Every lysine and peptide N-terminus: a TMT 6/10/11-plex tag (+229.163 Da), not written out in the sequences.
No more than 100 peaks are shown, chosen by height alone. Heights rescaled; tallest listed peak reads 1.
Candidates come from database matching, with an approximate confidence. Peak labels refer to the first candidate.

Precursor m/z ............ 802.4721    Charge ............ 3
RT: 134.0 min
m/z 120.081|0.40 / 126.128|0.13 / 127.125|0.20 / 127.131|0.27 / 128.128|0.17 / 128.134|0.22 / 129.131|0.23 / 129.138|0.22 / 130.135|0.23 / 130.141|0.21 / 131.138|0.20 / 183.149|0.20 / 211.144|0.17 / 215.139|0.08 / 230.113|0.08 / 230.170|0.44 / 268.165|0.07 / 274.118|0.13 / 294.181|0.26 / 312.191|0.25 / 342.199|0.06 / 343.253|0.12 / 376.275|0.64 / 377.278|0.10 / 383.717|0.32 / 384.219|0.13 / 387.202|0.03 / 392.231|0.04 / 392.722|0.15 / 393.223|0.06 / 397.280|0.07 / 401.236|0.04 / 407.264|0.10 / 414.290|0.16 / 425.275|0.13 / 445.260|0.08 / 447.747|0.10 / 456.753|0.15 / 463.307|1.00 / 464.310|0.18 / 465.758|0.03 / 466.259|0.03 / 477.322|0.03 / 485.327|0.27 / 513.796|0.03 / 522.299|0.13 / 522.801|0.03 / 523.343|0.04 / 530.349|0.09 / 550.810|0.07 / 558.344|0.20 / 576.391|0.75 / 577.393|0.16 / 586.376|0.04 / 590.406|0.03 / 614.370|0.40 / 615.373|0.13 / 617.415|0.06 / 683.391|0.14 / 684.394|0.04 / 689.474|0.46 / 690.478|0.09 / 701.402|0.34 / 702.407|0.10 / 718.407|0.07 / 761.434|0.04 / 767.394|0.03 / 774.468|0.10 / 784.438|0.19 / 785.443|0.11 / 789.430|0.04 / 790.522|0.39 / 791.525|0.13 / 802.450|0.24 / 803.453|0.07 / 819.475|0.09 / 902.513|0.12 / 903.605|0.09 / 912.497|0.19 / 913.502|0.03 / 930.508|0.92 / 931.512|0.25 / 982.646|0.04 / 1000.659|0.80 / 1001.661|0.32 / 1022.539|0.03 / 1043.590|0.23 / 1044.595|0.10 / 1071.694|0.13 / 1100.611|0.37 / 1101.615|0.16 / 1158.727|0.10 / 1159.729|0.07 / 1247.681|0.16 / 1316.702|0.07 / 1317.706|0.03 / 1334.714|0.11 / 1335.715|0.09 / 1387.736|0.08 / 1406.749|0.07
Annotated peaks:
120.08 → F immonium
126.13 → reporter ion
127.13 → reporter ion
127.13 → reporter ion
128.13 → reporter ion
128.13 → reporter ion
129.13 → reporter ion
129.14 → reporter ion
130.14 → reporter ion
130.14 → reporter ion
131.14 → reporter ion
183.15 → int(PL-CO)
211.14 → int(PL)
215.14 → int(LT)
230.11 → int(TQ)
230.17 → intact tag
294.18 → int(PLT-H2O)
312.19 → int(PLT)
343.25 → b1
376.28 → y1
377.28 → y1 13C
414.29 → b2
425.28 → int(PLTL)
463.31 → y2
464.31 → y2 13C
485.33 → b3
576.39 → y3
577.39 → y3 13C
586.38 → a4
614.37 → b4
615.37 → b4 13C
683.39 → b5-H2O
684.39 → b5-H2O 13C
689.47 → y4
690.48 → y4 13C
701.40 → b5
702.41 → b5 13C
784.44 → b6-H2O
785.44 → b6-H2O 13C
790.52 → y5
791.53 → y5 13C
902.51 → a7
903.61 → y6
912.50 → b7-H2O
913.50 → b7-H2O 13C
930.51 → b7
931.51 → b7 13C
982.65 → y7-H2O
1000.66 → y7
1001.66 → y7 13C
1043.59 → b8
1044.60 → b8 13C
1071.69 → y8
1100.61 → b9
1101.62 → b9 13C
1158.73 → y9
1159.73 → y9 13C
1247.68 → b10
1316.70 → b11-H2O
1317.71 → b11-H2O 13C
1334.71 → b11
1335.72 → b11 13C
1387.74 → b12-H2O
Best hit: LAAESTQLGFSAPLTLISK (confidence 99%)
Mass error: -1.6 ppm; Matched intensity: 82%; Bonds covered: 17 of 18; Order taken from the database: T6-Q7

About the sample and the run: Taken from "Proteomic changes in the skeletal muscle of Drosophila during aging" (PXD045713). Material from Drosophila melanogaster was analysed. Recorded for this sample: run type: fraction series; strain: w1118; material: thorax (skeletal muscle), male; mixed conditions: age 1 week and 8 weeks; fraction: 10. Digestion: trypsin. Which instrument and fragmentation? Orbitrap Fusion and HCD.